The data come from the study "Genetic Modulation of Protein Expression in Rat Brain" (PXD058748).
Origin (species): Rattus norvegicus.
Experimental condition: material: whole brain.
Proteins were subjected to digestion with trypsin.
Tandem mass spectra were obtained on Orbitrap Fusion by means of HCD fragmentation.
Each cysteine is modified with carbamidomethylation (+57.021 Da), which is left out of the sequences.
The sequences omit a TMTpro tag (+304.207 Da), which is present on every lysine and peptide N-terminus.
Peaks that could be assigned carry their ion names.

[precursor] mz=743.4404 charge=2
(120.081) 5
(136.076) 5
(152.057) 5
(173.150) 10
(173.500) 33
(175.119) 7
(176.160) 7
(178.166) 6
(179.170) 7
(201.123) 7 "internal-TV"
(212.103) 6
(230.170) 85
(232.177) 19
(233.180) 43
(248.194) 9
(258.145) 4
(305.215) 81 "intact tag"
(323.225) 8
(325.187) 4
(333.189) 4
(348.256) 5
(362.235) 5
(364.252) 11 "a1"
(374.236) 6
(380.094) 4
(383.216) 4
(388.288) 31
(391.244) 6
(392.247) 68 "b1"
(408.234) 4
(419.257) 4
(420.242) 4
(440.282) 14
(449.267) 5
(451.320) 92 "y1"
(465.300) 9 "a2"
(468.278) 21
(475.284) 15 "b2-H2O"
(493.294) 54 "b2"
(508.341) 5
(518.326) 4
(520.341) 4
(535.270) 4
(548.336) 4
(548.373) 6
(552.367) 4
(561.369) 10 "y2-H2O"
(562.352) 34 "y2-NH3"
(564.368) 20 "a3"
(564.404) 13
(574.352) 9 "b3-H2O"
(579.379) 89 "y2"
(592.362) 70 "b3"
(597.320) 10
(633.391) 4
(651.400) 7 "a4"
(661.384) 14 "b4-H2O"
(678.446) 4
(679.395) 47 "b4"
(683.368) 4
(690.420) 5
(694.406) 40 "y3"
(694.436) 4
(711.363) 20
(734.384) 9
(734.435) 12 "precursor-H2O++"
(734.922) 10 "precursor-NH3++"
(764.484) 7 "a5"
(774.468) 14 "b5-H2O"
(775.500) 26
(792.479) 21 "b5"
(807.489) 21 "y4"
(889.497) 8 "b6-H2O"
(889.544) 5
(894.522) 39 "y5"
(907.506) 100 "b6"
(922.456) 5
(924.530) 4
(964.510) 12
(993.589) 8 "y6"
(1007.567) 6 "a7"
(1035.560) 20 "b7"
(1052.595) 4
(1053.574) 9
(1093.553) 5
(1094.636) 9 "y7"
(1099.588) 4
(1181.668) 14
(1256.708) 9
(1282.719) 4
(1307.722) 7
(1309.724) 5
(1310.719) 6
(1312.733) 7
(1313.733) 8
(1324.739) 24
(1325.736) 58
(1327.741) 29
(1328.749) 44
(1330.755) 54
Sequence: STVSLDQK - 99%
Mods: only the fixed ones; Molecular formula: C52[13C]14H114N12[15N]4O21; Calculated monoisotopic mass: 1484.8696 Da; Protein match: U4/U6 small nuclear ribonucleoprotein Prp4 (Prpf4, D4A7J8); Protein positions: 284-291; Observed mass: 1484.866 Da; Residues the ladder does not order: none